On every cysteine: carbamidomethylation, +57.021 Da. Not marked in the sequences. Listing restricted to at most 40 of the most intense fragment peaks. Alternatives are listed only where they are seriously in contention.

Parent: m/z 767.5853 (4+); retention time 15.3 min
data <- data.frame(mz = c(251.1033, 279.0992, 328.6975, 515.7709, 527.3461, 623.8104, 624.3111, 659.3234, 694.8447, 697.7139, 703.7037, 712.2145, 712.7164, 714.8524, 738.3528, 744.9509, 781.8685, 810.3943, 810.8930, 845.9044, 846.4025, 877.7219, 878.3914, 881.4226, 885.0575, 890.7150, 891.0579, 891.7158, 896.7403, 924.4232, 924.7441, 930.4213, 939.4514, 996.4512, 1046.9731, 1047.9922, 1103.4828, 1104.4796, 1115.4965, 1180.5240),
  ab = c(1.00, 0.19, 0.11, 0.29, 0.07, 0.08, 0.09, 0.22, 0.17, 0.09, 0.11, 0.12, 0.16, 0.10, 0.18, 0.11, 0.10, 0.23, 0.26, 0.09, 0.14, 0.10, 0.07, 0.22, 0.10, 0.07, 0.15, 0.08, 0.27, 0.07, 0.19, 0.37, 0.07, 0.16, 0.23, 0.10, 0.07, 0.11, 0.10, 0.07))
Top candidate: DYTGGSQEHTDDAAGSSAATDSSAEERPVR - very strong, 99%
Formula: C121H187N39O55; Error: +2.8 ppm; Bond coverage: 17 of 29; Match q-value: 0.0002; Source protein: Tsp1 domain TSP12 (Precursor),related protein (BN1205_109500, V5BDH0); Measured neutral mass: 3066.312 Da; Residues whose order the peaks leave open: D1-Y2, G5-E8, T20-D21, S22-E25, R27-R30
Fragment ions: a2 251.1033, b2 279.0992, y5^2 328.6975, y9^2 515.7709, y4 527.3461, y11^2 623.8104, y11^2 13C 624.3111, y12^2 659.3234, y13^2 694.8447, y14^2 738.3528, y15^2 781.8685, y16^2 810.3943, y16^2 13C 810.8930, y17^2 845.9044, y17^2 13C 846.4025, y26^3 877.7219, y18^2 881.4226, y27^3 896.7403, y28^3 930.4213, y20^2 996.4512, y21^2 1046.9731, y22^2 1115.4965

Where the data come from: organism=Toxoplasma gondii RH. Sample details: strain: RH TIR1; material: tachyzoites grown in human foreskin fibroblasts; genotype: parental (RHTIR1); treatment: no auxin (IAA); time: 48 h post-infection; extract: anti-HA immunoprecipitate. Enzyme: trypsin. Instrument: Q Exactive HF; fragmentation: HCD.